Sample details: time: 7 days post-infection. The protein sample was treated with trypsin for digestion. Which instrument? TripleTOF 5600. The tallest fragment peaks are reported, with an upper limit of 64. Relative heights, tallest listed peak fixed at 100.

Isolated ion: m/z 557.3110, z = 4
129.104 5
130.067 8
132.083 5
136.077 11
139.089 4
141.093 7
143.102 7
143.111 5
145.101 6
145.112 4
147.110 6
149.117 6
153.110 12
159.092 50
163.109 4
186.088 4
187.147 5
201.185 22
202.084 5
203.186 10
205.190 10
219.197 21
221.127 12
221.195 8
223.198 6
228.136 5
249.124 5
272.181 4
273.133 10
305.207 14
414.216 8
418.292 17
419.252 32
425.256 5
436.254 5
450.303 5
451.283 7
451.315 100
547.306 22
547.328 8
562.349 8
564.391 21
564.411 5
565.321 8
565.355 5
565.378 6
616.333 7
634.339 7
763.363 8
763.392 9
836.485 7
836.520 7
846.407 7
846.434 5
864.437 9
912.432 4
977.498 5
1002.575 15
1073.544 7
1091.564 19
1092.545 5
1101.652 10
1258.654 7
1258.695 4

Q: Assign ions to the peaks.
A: Imm-W at 159.092 | int. NA at 186.088 | int. SN at 202.084 | int. LN at 228.136 | int. LNW at 414.216 | b1 at 419.252 | y1 at 451.315 | b2 at 547.306 | y2 at 564.411 | b3-H2O at 616.333 | b3 at 634.339 | b4 at 763.392 | y5 at 836.520 | b5-H2O at 846.434 | b5 at 864.437 | b7-H2O at 1073.544 | b7 at 1091.564

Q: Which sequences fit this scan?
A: (itraq8)-NQSETLNWLSNAIK(itraq8) - secure

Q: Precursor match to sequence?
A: The calculated value is m/z 557.3139, and the resulting error is -5.2 ppm.

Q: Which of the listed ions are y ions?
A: y1, y2 and y5.

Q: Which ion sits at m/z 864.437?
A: Ion: b5. m/z: 864.437. Corresponds to the first 5 residues (NQSET), charge 1+.

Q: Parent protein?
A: TOG domain-containing protein (CKAP5, A0ABI7XVF3), residues 731 to 744.